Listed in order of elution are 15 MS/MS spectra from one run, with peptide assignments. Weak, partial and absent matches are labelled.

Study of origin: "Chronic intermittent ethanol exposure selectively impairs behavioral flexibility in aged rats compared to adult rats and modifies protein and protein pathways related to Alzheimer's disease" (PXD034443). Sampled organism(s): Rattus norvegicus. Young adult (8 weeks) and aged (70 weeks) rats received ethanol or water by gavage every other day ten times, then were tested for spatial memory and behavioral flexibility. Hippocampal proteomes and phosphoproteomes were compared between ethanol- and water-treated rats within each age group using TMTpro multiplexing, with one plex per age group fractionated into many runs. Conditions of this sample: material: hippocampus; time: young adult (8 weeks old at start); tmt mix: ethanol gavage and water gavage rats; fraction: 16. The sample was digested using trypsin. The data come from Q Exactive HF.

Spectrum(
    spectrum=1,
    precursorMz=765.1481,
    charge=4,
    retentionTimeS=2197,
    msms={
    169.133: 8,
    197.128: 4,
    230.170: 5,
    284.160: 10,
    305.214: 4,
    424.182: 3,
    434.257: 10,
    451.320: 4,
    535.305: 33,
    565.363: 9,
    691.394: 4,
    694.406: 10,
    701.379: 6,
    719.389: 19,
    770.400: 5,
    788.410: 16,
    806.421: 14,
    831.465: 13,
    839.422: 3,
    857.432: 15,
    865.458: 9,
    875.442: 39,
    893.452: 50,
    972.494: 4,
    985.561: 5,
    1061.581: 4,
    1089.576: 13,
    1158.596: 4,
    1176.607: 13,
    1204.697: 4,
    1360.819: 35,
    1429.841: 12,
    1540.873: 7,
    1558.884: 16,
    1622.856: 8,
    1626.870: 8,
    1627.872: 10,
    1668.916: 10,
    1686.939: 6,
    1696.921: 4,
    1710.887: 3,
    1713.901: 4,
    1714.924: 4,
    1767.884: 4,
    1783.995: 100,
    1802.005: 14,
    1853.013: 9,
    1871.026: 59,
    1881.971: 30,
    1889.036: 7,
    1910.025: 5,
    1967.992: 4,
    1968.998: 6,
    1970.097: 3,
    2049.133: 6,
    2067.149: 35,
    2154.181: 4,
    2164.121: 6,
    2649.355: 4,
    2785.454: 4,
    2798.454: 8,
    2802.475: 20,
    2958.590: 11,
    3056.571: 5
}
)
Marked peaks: 1783.995 (y10-H3PO4) | 1871.026 (y11-H3PO4) | 893.452 (b6) | 875.442 (y18 3+) | 1360.819 (y6) | 2067.149 (y13-H3PO4) | 535.305 (b2) | 1881.971 (y10) | 719.389 (b4) | 788.410 (b5-H2O) | 1558.884 (y8-H3PO4) | 806.421 (b5) | 1176.607 (b9) | 1089.576 (b8) | 831.465 (y4) | 1429.841 (y7-H3PO4) | 434.257 (b1) | 284.160 (internal-SPV) | 694.406 (y3) | 565.363 (y2) | 865.458 (a6) | 169.133 (internal-PV-CO) | 701.379 (b4-H2O) | 1686.939 (y9-H3PO4) | 1968.998 (y11) | 2154.181 (y14-H3PO4) | 972.494 (b7-H2O) | 451.320 (y1) | 1061.581 (a8) | 197.128 (internal-PV) | 1158.596 (b9-H2O) | 691.394 (a4) | 305.214 (cleaved tag) | 1767.884 (y9-NH3) | 1970.097 (y12-H3PO4)
Call: (tmtpro)-ETPSSSPVSPQES(ph)PK(tmtpro)HENK(tmtpro) 0.98

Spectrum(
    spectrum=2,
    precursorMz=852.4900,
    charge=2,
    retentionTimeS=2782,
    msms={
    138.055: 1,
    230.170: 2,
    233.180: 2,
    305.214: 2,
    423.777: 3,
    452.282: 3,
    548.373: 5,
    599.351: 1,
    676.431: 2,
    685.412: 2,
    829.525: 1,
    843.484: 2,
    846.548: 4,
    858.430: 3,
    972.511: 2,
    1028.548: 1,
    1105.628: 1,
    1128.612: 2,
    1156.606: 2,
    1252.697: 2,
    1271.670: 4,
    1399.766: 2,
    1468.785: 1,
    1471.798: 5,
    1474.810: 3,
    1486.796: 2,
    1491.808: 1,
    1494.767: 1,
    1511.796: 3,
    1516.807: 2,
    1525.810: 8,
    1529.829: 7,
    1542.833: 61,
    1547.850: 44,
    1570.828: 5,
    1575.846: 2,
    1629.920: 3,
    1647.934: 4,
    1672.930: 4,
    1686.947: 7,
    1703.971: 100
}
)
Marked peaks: 1703.971 (p) | 548.373 (y2) | 846.548 (y5) | 858.430 (b5) | 423.777 (y5 2+) | 452.282 (b1) | 1252.697 (y9) | 676.431 (y4) | 843.484 (p-H2O 2+) | 305.214 (cleaved tag) | 1156.606 (b8) | 1128.612 (a8) | 599.351 (b2) | 1028.548 (b6) | 1105.628 (y8) | 829.525 (y5-NH3)
Call: (tmtpro)-FFSGDR(me)GAPK(tmtpro) 0.40

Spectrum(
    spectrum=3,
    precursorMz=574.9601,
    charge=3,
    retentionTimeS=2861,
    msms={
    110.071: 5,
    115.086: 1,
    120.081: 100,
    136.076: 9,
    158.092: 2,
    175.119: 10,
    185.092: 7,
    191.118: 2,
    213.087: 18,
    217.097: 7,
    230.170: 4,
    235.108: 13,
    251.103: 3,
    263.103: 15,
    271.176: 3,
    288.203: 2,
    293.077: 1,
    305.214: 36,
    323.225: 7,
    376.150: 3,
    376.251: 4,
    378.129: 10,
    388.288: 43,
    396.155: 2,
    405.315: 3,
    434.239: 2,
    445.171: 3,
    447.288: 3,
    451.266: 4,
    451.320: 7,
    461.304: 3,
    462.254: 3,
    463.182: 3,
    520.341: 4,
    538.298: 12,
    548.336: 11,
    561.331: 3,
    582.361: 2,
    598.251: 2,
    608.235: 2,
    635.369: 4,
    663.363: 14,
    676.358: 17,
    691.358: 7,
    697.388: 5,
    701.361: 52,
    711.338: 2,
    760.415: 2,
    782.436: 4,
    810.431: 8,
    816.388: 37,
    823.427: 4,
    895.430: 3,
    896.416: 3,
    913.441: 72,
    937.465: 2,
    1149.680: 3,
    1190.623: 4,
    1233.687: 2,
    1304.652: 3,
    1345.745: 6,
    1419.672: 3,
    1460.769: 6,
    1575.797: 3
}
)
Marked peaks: 120.081 (immonium F) | 913.441 (y7) | 701.361 (y5) | 816.388 (y6) | 305.214 (cleaved tag) | 213.087 (internal-PD) | 263.103 (b2) | 663.363 (internal-DDK(tmtpro)) | 235.108 (a2) | 538.298 (y4) | 548.336 (internal-DK(tmtpro)) | 175.119 (y1) | 378.129 (b3) | 136.076 (immonium Y) | 810.431 (b4) | 185.092 (internal-PD-CO) | 1345.745 (y8) | 1460.769 (y9) | 520.341 (internal-DK(tmtpro)-CO) | 782.436 (a4) | 451.266 (y3) | 271.176 (y2-NH3) | 896.416 (y7-NH3) | 376.150 (internal-PDY) | 1575.797 (y10) | 251.103 (internal-YS) | 463.182 (internal-PDYS) | 895.430 (y7-H2O) | 434.239 (y3-NH3) | 158.092 (y1-NH3) | 288.203 (y2) | 760.415 (internal-DDK(tmtpro)P)
Call: FDDK(tmtpro)PDYSYLR 0.99

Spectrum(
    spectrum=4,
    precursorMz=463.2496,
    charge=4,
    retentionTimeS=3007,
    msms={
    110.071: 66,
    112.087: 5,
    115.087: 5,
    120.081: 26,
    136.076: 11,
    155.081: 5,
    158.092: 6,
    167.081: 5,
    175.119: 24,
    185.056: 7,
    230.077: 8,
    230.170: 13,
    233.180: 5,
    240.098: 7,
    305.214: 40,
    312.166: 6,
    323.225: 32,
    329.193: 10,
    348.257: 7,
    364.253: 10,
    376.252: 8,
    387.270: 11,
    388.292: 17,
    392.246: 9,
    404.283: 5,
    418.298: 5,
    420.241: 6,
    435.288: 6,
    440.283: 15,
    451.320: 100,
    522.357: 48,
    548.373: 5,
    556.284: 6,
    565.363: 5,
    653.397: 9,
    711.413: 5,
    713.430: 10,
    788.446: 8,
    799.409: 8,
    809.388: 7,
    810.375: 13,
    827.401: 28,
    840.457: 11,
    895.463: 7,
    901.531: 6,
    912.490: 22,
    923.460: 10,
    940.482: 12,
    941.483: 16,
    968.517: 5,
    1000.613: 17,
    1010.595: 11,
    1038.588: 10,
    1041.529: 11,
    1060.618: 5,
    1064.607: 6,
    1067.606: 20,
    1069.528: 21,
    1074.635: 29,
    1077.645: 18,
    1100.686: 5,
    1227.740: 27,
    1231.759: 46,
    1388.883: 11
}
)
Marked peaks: 451.320 (y1) | 522.357 (y2) | 305.214 (cleaved tag) | 827.401 (b8) | 912.490 (a9) | 1069.528 (b10) | 810.375 (b8-NH3) | 940.482 (b9) | 1041.529 (a10) | 923.460 (b9-NH3) | 653.397 (y3) | 799.409 (a8) | 230.077 (b2) | 809.388 (b8-H2O) | 556.284 (b5) | 112.087 (immonium R-NH3)
Call: DNGIRPSSLEQMAK(tmtpro) 0.99

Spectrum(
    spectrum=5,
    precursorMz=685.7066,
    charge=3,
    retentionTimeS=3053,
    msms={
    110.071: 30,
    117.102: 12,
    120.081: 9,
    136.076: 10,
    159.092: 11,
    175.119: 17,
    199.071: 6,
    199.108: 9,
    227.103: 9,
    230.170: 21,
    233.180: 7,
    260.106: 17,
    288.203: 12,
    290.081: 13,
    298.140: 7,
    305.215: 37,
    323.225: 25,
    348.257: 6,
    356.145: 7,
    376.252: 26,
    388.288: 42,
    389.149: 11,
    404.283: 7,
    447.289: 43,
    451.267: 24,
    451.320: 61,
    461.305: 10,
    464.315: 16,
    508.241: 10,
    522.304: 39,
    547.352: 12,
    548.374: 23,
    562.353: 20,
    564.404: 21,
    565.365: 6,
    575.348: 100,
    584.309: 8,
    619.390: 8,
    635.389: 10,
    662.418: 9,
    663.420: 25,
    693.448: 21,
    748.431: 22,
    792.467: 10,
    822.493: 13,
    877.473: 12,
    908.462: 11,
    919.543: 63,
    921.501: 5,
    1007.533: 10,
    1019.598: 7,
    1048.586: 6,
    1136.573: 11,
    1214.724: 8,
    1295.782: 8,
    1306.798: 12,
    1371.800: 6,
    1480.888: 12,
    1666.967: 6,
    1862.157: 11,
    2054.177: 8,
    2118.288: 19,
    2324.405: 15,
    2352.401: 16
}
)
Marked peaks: 919.543 (y5) | 451.320 (y1) | 305.215 (cleaved tag) | 451.267 (y5-H2O 2+) | 748.431 (internal-EWK(tmtpro)) | 564.404 (y2) | 693.448 (y3) | 260.106 (b2) | 822.493 (y4) | 1480.888 (y7) | 877.473 (internal-EWK(tmtpro)E) | 159.092 (immonium W) | 908.462 (internal-C(cam)EWK(tmtpro)) | 389.149 (b3) | 1136.573 (b6) | 1007.533 (b5) | 356.145 (internal-EPE) | 1666.967 (y8) | 1048.586 (y6)
Call: VC(cam)EWK(tmtpro)EPEELK(tmtpro) 0.99

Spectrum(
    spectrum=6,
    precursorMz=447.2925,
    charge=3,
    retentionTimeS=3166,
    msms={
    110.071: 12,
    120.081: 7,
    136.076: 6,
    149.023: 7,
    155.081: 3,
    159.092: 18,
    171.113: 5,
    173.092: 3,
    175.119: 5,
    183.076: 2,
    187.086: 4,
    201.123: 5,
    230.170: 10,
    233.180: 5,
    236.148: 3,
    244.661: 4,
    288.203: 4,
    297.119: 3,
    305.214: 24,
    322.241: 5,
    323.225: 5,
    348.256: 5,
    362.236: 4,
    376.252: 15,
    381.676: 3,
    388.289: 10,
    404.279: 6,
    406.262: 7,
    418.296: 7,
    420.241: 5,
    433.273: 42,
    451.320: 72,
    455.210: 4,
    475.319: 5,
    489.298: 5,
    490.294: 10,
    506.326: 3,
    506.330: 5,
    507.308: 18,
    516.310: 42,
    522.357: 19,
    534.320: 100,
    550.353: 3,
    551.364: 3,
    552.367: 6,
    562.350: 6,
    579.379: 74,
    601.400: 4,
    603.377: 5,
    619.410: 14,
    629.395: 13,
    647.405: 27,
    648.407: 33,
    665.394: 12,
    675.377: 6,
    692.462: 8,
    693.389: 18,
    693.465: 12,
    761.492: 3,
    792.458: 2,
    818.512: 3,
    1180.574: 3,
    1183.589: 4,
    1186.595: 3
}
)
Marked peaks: 534.320 (b2) | 579.379 (y3) | 451.320 (y1) | 516.310 (b2-H2O) | 433.273 (b1) | 648.407 (b3 M+1) | 647.405 (b3) | 305.214 (cleaved tag) | 522.357 (y2) | 619.410 (a3) | 629.395 (b3-H2O) | 693.465 (y4 M+1) | 692.462 (y4) | 562.350 (y3-NH3) | 171.113 (internal-LG) | 506.326 (a2)
Call: (tmtpro)-QTLLGAK(tmtpro) via the M+1 peak 0.99

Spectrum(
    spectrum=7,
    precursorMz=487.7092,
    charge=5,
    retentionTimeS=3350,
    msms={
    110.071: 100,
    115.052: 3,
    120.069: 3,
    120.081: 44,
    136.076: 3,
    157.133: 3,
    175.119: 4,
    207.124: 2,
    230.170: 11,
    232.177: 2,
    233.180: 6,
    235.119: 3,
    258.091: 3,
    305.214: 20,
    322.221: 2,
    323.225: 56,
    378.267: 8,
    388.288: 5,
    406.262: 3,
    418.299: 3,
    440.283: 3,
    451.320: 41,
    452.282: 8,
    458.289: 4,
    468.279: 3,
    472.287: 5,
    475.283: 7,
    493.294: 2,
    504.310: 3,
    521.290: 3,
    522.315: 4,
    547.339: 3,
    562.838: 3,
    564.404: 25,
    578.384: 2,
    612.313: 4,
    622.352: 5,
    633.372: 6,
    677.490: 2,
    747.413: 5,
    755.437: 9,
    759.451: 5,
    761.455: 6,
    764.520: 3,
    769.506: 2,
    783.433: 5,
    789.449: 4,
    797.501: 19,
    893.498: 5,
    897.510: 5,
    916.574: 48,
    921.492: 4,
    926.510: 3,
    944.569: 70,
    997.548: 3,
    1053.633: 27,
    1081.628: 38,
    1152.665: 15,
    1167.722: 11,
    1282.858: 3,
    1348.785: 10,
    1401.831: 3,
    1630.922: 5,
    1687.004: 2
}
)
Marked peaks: 451.320 (y1) | 564.404 (y2) | 305.214 (cleaved tag) | 475.283 (b2-H2O) | 677.490 (y3) | 1687.004 (b9) | 578.384 (a3) | 493.294 (b2)
Call: (tmtpro)-STLLEK(tmtpro)DIRAILK(tmtpro) plus a sodium ion in place of a proton (+21.982 Da), site not determined 0.40

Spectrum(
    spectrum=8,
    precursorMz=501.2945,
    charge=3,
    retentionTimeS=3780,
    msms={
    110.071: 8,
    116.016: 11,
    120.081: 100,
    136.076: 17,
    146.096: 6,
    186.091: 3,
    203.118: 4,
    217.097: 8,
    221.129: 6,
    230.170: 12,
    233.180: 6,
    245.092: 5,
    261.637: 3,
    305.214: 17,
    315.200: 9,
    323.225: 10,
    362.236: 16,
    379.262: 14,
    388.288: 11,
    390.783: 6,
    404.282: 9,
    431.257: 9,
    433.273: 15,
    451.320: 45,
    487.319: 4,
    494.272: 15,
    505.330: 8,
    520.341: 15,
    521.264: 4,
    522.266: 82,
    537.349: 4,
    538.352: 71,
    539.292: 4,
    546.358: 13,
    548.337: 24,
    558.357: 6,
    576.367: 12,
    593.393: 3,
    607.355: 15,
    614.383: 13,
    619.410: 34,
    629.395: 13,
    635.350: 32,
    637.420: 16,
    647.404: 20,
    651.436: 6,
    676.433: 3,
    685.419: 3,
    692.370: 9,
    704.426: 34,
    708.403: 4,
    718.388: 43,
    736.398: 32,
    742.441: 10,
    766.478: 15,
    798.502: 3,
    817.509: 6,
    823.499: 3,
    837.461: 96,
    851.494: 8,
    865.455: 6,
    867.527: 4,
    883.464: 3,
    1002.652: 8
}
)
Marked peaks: 120.081 (immonium F) | 522.266 (b2) | 451.320 (y1) | 718.388 (b4-H2O) | 619.410 (y3) | 635.350 (b3) | 736.398 (b4) | 305.214 (cleaved tag) | 362.236 (b1) | 494.272 (a2) | 520.341 (y2) | 607.355 (a3) | 766.478 (y4) | 865.455 (b5-H2O) | 867.527 (y5) | 708.403 (a4) | 883.464 (b5)
Call: (tmtpro)-GC(cam)LTFVS(-h2o)K(tmtpro) 0.25

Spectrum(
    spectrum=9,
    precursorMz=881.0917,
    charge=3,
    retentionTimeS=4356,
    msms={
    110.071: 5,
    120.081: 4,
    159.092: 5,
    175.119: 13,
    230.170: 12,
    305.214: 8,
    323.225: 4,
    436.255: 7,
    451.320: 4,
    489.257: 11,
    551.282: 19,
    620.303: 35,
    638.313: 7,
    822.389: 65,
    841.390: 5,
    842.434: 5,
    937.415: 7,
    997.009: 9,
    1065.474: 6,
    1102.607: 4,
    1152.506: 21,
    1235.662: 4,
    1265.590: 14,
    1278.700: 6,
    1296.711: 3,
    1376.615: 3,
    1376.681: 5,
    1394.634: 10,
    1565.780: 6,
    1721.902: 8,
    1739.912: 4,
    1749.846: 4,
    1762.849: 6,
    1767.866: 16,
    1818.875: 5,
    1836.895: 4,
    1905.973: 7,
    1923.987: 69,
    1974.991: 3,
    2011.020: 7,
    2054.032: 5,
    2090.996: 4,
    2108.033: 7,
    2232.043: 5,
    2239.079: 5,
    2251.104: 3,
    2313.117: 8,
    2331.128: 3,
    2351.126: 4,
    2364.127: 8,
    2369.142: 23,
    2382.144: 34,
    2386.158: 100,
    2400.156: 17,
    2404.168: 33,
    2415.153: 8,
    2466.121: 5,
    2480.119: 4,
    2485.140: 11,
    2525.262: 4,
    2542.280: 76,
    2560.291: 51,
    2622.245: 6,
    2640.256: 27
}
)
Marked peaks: 1923.987 (y13) | 822.389 (y6) | 620.303 (b3-H3PO4) | 1152.506 (y9) | 551.282 (b2) | 1265.590 (y10) | 175.119 (y1) | 489.257 (y3) | 1394.634 (y11) | 997.009 (y14-H3PO4 2+) | 305.214 (cleaved tag) | 1721.902 (b10-H3PO4) | 436.255 (b1) | 2108.033 (y15-H3PO4) | 1905.973 (y13-H2O) | 937.415 (y7) | 1278.700 (b6-H3PO4) | 1065.474 (y8) | 159.092 (immonium W) | 1376.681 (b6) | 120.081 (immonium F) | 2090.996 (y14) | 1376.615 (y11-H2O)
Call: (tmtpro)-MDS(ph)PK(tmtpro)EISQDGFEWQR 0.95

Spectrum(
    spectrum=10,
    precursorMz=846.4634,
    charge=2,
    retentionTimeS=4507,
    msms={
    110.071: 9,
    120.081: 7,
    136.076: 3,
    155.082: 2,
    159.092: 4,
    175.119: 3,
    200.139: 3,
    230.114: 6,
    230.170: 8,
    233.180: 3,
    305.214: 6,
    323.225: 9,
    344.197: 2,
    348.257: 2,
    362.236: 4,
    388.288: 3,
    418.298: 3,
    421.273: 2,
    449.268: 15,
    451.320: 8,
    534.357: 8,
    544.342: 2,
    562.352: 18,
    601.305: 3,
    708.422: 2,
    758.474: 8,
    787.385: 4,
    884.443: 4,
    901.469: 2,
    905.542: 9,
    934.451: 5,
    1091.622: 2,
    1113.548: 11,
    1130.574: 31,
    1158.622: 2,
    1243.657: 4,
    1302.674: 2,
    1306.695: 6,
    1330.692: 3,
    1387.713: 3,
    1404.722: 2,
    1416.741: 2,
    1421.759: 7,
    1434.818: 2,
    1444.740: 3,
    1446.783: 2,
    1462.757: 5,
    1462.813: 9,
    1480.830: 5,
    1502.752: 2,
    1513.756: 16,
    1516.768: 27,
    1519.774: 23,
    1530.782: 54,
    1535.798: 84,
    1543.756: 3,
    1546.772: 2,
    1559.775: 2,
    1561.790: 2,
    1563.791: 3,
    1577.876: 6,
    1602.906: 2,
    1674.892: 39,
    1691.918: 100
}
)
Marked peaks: 1691.918 (p) | 1130.574 (y9) | 562.352 (b3) | 449.268 (b2) | 1113.548 (y9-NH3) | 1462.813 (b10) | 905.542 (b6) | 758.474 (b5) | 534.357 (a3) | 120.081 (immonium F) | 230.114 (y2) | 305.214 (cleaved tag) | 934.451 (y7) | 362.236 (b1) | 787.385 (y6) | 1243.657 (y10) | 159.092 (immonium W) | 1330.692 (y11) | 601.305 (y5) | 1434.818 (a10) | 544.342 (b3-H2O) | 1091.622 (b7) | 344.197 (internal-PVF) | 421.273 (a2)
Call: (tmtpro)-GSIPVFWSQRPN 0.99

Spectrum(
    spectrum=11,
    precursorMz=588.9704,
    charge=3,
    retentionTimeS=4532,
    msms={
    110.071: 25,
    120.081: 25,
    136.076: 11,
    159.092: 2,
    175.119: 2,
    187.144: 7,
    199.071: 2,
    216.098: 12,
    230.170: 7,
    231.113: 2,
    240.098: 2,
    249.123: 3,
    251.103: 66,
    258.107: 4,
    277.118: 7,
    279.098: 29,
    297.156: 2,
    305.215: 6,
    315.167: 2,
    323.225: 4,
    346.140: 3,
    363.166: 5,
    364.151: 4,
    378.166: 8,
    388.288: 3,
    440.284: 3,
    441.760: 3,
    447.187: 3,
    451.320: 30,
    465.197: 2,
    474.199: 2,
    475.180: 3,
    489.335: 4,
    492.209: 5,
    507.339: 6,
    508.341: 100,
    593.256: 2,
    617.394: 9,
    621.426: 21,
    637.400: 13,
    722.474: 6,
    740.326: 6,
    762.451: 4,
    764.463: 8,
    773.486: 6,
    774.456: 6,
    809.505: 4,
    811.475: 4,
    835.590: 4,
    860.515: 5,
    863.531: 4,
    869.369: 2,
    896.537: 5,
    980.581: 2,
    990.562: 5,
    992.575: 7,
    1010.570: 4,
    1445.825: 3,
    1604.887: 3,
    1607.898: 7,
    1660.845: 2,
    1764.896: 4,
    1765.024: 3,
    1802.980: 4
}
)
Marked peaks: 508.341 (y2) | 251.103 (a2) | 451.320 (y1) | 279.098 (b2) | 120.081 (immonium F) | 621.426 (y3) | 216.098 (internal-SQ) | 136.076 (immonium Y) | 378.166 (b3) | 277.118 (internal-FE) | 305.215 (cleaved tag) | 722.474 (y4) | 740.326 (b6) | 896.537 (y6) | 363.166 (internal-SQF) | 492.209 (internal-SQFE) | 1764.896 (p) | 364.151 (internal-FES) | 809.505 (y5) | 346.140 (internal-FES-H2O) | 447.187 (b4-H2O) | 249.123 (internal-FE-CO) | 593.256 (b5) | 465.197 (b4) | 869.369 (b7) | 315.167 (internal-VSQ) | 297.156 (internal-VSQ-H2O)
Call: DYVSQFESSTLGK(tmtpro) 0.99

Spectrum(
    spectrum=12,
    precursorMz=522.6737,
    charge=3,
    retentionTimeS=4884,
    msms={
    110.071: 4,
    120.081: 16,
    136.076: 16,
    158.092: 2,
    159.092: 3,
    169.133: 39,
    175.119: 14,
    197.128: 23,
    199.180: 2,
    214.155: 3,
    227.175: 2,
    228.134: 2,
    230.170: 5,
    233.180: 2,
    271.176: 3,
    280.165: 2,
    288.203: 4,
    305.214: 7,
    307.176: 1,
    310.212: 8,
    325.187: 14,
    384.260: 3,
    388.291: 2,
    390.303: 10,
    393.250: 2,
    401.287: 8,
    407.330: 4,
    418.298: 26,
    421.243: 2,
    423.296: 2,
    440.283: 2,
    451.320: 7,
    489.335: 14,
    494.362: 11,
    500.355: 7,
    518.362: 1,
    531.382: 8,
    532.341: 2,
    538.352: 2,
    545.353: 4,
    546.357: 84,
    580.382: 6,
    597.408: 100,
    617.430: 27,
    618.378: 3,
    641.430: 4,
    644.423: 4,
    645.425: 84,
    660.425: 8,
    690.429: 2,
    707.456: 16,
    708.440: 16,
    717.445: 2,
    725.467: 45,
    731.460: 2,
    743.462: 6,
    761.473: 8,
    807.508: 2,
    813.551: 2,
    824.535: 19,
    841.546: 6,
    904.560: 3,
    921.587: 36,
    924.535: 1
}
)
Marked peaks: 597.408 (y5) | 546.357 (b3) | 645.425 (b4) | 725.467 (y6) | 169.133 (internal-VP-CO) | 921.587 (y8) | 617.430 (a4) | 418.298 (b1) | 197.128 (internal-VP) | 824.535 (y7) | 708.440 (y6-NH3) | 489.335 (b2) | 325.187 (internal-PVQ) | 175.119 (y1) | 390.303 (a1) | 310.212 (internal-PVL) | 401.287 (y3) | 500.355 (y4) | 305.214 (cleaved tag) | 841.546 (b6) | 580.382 (y5-NH3) | 288.203 (y2) | 904.560 (y8-NH3) | 384.260 (y3-NH3) | 271.176 (y2-NH3) | 228.134 (internal-VQ) | 807.508 (y7-NH3) | 199.180 (internal-LI-CO) | 813.551 (a6) | 158.092 (y1-NH3) | 423.296 (internal-PVLI) | 227.175 (internal-LI) | 518.362 (a3)
Call: (tmtpro)-IAGVPVQPVLIR 0.99

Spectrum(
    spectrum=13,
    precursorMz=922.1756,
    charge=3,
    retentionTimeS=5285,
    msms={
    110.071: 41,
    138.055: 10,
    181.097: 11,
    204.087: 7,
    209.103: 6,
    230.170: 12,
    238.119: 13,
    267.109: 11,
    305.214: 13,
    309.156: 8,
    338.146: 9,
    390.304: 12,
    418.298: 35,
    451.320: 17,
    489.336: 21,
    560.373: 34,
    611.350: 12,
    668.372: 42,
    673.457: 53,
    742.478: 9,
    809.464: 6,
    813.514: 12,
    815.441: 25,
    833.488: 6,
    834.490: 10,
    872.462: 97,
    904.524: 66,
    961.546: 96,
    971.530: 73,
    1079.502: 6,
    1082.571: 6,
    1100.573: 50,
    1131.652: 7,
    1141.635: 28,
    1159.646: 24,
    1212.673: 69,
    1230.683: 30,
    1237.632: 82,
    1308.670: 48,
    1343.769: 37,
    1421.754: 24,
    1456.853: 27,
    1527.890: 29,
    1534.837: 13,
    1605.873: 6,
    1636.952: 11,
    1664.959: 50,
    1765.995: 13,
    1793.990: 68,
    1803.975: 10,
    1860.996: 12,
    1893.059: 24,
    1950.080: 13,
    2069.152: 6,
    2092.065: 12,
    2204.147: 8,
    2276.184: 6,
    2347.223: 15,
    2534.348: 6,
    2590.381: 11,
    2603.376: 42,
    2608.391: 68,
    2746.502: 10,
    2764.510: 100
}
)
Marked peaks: 2764.510 (p) | 872.462 (y5) | 961.546 (b7) | 1237.632 (y8) | 971.530 (y6) | 1212.673 (b10-H2O) | 1793.990 (b15) | 904.524 (b6) | 673.457 (b4) | 1664.959 (b14) | 1100.573 (y7) | 1308.670 (y9) | 668.372 (y3) | 110.071 (immonium H) | 1343.769 (b11) | 418.298 (b1) | 560.373 (b3) | 1230.683 (b10) | 1527.890 (b13) | 1141.635 (b9-H2O) | 1456.853 (b12) | 815.441 (y4) | 1893.059 (b16) | 1159.646 (b9) | 1421.754 (y10) | 489.336 (b2) | 451.320 (y1) | 2347.223 (y20) | 1765.995 (a15) | 1950.080 (b17) | 305.214 (cleaved tag) | 1534.837 (y11) | 390.304 (a1) | 1860.996 (y15) | 611.350 (y2) | 2092.065 (y17) | 1636.952 (a14) | 267.109 (internal-HE) | 1803.975 (y14) | 338.146 (internal-AHE) | 1131.652 (a9) | 1082.571 (y7-H2O) | 209.103 (internal-AH) | 2276.184 (y19) | 1605.873 (y12) | 833.488 (b5)
Call: (tmtpro)-IAAIC(cam)AGPTALLAHEVGFGC(cam)K(tmtpro) 0.99

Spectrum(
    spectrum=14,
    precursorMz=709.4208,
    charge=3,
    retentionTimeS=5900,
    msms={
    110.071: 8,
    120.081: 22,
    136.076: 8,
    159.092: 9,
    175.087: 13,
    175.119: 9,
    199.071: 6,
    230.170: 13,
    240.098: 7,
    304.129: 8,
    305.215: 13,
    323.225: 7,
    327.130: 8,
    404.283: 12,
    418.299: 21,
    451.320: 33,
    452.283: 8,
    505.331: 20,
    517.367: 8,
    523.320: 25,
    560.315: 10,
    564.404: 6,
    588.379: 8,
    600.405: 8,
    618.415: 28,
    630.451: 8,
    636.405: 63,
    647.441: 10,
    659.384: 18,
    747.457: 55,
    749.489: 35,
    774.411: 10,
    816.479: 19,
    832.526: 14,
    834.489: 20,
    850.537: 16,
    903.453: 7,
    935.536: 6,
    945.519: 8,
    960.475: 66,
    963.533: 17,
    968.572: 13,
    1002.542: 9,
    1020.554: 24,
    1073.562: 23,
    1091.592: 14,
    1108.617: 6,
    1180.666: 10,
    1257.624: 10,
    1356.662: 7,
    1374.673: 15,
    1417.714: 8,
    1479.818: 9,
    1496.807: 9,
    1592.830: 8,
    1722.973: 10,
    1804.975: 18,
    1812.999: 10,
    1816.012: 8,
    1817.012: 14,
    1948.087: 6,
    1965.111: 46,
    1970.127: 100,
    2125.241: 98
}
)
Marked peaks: 451.320 (y1) | 305.215 (cleaved tag) | 968.572 (y6) | 404.283 (b1) | 647.441 (y3) | 1722.973 (y12) | 1479.818 (b10) | 1496.807 (y10) | 159.092 (immonium W) | 517.367 (b2) | 630.451 (b3)
Call: (tmtpro)-VLIWNLDIGEPVK(tmtpro) + a sodium ion in place of a proton (+21.982 Da) (site open) 0.35

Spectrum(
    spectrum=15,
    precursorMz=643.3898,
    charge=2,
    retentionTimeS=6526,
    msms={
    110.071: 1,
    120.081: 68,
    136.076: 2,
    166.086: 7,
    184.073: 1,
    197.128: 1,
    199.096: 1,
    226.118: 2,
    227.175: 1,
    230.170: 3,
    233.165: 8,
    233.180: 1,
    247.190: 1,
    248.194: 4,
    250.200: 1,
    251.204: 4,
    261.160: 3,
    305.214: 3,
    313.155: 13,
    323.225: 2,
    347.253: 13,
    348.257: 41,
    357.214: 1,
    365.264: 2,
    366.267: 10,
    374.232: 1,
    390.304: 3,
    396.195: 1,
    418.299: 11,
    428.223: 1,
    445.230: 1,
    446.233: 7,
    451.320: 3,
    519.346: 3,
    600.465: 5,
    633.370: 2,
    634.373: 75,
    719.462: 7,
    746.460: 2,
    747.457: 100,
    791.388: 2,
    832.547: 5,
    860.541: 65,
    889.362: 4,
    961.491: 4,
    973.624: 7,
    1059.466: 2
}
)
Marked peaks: 747.457 (b4) | 634.373 (b3) | 120.081 (immonium F) | 860.541 (b5) | 313.155 (y2) | 418.299 (b1) | 233.165 (internal-IF-CO) | 166.086 (y1) | 719.462 (a4) | 973.624 (b6) | 832.547 (a5) | 519.346 (b2) | 390.304 (a1) | 261.160 (internal-IF) | 305.214 (cleaved tag) | 227.175 (internal-II)
Call: (tmtpro)-ITDIIIFF 0.99